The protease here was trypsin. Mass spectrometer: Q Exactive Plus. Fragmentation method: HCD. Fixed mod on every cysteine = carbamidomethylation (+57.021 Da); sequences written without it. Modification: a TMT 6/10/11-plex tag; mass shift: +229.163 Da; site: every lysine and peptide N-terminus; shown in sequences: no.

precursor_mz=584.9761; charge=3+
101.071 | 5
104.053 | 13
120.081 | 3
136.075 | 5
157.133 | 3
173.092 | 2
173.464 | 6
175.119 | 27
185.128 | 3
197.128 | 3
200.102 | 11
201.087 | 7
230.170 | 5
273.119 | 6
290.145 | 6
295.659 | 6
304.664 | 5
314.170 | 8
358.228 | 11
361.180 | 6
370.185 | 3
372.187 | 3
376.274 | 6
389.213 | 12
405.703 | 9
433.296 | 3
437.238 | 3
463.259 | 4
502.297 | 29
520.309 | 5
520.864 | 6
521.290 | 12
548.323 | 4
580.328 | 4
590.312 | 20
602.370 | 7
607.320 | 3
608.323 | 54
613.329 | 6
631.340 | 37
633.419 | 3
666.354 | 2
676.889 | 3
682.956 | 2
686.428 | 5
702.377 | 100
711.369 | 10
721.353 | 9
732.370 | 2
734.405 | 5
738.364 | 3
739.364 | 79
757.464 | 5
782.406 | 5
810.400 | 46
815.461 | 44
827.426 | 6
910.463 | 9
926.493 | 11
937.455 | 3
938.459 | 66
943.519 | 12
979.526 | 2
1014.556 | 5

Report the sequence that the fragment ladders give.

Neutral mass 1751.906 Da (precursor m/z 584.9761, 3+).

For the y series, read from the C-terminus and start from water plus a proton (19.018):
y1 175.119: +156.101 = R
y2 290.145: +115.026 = D
y3 389.213: +99.068 = V
y4 502.297: +113.084 = L/I
y5 631.340: +129.043 = E
y6 702.377: +71.037 = A
y7 815.461: +113.084 = L/I
y8 943.519: +128.058 = Q
y9 1014.556: +71.037 = A
MH+ exceeds the last y ion by 738.36, corresponding to unidentified residues

The b ions, taken from the N-terminus, build up from a proton (1.007):
b1 358.228: +357.221 = Q with the terminal +229.16
b2 521.290: +163.062 = Y
b3 608.323: +87.033 = S
b4 739.364: +131.041 = M
b5 810.400: +71.036 = A
b6 938.459: +128.059 = Q

Record: peptide QYSMAQIAELVDR, matched; mass 1751.908 Da, calculated. The masses do not tell L from I, so that choice is not read from the ladders.

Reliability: 99%
Peaks accounted for: y6 (702.38), b4 (739.36), b6 (938.46), b3 (608.32), b5 (810.40), y7 (815.46), y5 (631.34), y4 (502.30), y1 (175.12), b3-H2O (590.31), immonium M (104.05), b2 (521.29), y3 (389.21), y8 (943.52), b1 (358.23), int(AQ) (200.10), y8-NH3 (926.49), a4 (711.37), a6 (910.46), b4-H2O (721.35), int(IAE) (314.17), int(AE) (201.09), y5-H2O (613.33), y2 (290.15), y2-NH3 (273.12), whole tag (230.17), immonium Y (136.08), immonium Q (101.07), y9 (1014.56), a5 (782.41), y8-H2O++ (463.26), a3 (580.33), int(IA) (185.13), y3-NH3 (372.19), int(IA-CO) (157.13), int(AE-CO) (173.09)